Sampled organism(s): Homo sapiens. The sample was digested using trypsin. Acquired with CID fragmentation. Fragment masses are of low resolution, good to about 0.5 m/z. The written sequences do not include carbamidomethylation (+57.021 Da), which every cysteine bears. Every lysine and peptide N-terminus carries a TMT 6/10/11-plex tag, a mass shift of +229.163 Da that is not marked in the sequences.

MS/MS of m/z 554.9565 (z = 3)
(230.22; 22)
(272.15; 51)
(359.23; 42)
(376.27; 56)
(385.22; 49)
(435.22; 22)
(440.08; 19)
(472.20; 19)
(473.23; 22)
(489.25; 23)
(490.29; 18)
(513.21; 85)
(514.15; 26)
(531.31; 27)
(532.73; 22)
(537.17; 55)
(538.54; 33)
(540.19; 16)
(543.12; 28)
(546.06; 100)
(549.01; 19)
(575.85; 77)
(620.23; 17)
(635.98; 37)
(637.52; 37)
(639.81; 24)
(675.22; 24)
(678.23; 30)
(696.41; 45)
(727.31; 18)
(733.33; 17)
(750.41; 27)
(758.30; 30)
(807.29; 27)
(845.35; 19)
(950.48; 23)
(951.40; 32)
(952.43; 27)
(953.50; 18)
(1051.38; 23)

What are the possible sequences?
ETAFEEDVQLPR (high)

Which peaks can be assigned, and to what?
y2+ (272.15), b1+ (359.23), y3+ (385.22), y4+ (513.21), y4+ iso1 (514.15), b3+ (531.31), parent-H2O+++ (549.01), b8++ (575.85), b9++ (639.81), b4+ (678.23), b10++ (696.41), y6+ (727.31), b5+ (807.29), b7+ (1051.38)

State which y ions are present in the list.
y2, y3, y4 and y6.

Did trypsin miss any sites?
No missed sites.

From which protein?
G-protein coupled receptor family C group 5 member B (GPRC5B, Q9NZH0), residues 317 to 328.

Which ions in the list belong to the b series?
b1, b3, b4, b5, b7, b8, b9 and b10.